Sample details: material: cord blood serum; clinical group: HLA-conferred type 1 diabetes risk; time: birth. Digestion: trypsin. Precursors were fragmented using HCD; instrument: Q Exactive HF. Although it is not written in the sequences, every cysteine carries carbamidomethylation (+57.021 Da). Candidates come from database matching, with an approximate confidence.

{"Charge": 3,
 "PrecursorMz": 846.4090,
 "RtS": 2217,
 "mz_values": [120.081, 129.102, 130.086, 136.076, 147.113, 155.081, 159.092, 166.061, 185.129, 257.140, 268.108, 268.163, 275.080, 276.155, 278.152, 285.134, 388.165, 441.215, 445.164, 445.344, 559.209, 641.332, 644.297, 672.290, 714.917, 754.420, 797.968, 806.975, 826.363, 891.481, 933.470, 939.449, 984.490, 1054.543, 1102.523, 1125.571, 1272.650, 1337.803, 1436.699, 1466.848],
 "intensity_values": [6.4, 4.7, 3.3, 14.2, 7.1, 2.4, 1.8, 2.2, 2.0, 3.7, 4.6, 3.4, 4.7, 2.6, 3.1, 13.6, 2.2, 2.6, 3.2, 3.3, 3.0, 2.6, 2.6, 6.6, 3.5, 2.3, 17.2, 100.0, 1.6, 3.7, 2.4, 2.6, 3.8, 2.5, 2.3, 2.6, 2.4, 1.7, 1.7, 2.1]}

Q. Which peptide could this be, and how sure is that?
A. FHCNIPGLYYFAYHITVYMK
Probability correct: 0.99
Runners-up: nothing close

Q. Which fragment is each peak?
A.
147.113 → y1
278.152 → y2
441.215 → y3
641.332 → y5
754.420 → y6
891.481 → y7
1054.543 → y8
1125.571 → y9
1272.650 → y10
933.470 → y15 2+
285.134 → b2
445.164 → b3
559.209 → b4
672.290 → b5
826.363 → b7
939.449 → b8
1102.523 → b9
129.102 → y1-H2O
130.086 → y1-NH3
257.140 → a2
644.297 → a5
268.163 → IPG internal
388.165 → CNI internal
120.081 → imm F
136.076 → imm Y